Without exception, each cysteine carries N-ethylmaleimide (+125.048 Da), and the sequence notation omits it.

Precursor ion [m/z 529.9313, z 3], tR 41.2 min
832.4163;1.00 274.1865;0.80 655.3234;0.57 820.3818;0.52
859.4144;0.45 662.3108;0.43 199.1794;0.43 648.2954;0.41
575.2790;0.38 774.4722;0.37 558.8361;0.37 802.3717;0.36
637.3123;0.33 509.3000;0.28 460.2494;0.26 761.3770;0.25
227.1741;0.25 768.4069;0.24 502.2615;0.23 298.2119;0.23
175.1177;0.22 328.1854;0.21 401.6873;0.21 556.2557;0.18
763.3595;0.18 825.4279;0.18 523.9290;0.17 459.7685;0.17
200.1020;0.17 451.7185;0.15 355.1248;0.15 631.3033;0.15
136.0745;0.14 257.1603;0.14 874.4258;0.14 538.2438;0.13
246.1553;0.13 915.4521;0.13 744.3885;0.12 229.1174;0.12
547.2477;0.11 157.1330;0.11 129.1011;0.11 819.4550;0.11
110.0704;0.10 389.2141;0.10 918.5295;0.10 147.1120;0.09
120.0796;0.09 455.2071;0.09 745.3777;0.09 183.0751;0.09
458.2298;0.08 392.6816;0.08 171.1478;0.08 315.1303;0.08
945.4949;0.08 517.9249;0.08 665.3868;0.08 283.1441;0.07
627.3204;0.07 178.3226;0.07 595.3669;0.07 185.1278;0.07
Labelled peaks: y1 (175.1177), y2 (274.1865), y3 (389.2141), y4 (460.2494), y5 (575.2790), y6 (662.3108), y7 (763.3595), y8 (820.3818), b4 (455.2071), b5 (556.2557), b6 (655.3234), b7 (768.4069), b8 (825.4279), y2-NH3 (257.1603), y8-H2O (802.3717), y8-H2O++ (401.6873), y9-H2O (915.4521), y9-H2O++ (458.2298), b5-H2O (538.2438), b6-H2O (637.3123), p-H2O+++ (523.9290), imm H (110.0704)
Call: M(ox)GHITVLGTSDADVR
Match confidence: very strong, 99%
Elemental formula: C65H110N20O24S

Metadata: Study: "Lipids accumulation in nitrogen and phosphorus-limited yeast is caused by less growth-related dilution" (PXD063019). The study's record names Yarrowia lipolytica and Rhodotorula toruloides. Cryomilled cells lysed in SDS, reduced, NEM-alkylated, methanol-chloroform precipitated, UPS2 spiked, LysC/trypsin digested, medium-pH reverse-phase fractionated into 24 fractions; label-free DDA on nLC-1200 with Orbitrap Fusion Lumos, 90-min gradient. Experimental condition: strain: IFO0880; material: cells; method: label-free data-dependent acquisition, Orbitrap Fusion Lumos. Enzyme: trypsin. Ion dissociation was performed by HCD.